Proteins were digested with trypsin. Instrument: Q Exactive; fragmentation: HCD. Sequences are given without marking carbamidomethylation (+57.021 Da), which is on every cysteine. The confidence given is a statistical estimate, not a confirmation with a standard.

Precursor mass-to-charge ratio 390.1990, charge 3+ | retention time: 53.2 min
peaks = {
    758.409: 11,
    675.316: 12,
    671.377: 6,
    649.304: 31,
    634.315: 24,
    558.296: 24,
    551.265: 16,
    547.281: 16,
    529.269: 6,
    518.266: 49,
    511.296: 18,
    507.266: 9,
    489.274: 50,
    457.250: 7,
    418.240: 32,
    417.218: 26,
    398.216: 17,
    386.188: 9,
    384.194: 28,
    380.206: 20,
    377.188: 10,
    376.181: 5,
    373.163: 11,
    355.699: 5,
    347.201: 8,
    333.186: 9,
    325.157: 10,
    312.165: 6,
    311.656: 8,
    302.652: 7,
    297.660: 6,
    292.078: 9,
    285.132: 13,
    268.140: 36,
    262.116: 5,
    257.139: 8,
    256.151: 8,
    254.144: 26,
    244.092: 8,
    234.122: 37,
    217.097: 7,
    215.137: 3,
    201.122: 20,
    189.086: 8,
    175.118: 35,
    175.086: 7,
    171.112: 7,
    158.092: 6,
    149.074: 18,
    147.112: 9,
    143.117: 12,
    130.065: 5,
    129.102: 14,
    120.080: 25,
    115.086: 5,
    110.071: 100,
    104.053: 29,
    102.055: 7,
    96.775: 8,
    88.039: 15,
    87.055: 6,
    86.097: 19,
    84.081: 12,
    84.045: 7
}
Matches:
1. HFLHSEATAR	99%
Modifications: none
Elemental formula: C51H77N17O15
Precursor neutral mass: 1167.575 Da
Residues the ladder does not order: H1-F2, T8-A9
Fragment matches: imm E-H2O at 84.045 | imm L/I at 86.097 | imm E at 102.055 | imm H at 110.071 | imm F at 120.080 | y1-NH3 at 158.092 | y1 at 175.118 | a2 at 257.139 | b4^2 at 268.140 | b2 at 285.132 | b5-H2O^2 at 302.652 | b5^2 at 311.656 | y3 at 347.201 | b6^2 at 376.181 | b3-H2O at 380.206 | prec-H2O^3 at 384.194 | y7^2 at 386.188 | b3 at 398.216 | y4 at 418.240 | y5-H2O at 529.269 | y5 at 547.281 | y6 at 634.315